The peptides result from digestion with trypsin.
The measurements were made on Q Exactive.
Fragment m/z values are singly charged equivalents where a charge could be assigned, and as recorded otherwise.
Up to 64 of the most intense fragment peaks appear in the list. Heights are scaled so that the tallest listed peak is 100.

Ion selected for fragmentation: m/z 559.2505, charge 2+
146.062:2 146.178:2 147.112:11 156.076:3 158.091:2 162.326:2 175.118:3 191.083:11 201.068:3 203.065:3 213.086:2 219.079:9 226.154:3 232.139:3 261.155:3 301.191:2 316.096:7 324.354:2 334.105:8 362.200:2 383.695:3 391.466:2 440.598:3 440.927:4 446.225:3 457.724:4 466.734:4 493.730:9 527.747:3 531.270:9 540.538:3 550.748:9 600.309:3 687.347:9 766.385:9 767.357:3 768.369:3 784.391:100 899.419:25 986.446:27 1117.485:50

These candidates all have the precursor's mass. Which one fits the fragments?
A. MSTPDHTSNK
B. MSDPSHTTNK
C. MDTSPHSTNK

B, i.e. MSDPSHTTNK. The matched b and y ions number 6 for A, 11 for B and 5 for C.

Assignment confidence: 99%
Peak assignments: 147.112 y1+, 191.083 a2+, 201.068 b2-H2O+, 203.065 internal-SD, 213.086 internal-DP, 219.079 b2+, 261.155 y2+, 316.096 b3-H2O+, 334.105 b3+, 362.200 y3+, 383.695 y7-H2O++, 446.225 y4-NH3+, 493.730 y9++, 600.309 y5+, 687.347 y6+, 766.385 y7-H2O+, 784.391 y7+, 899.419 y8+, 986.446 y9+, 1117.485 parent+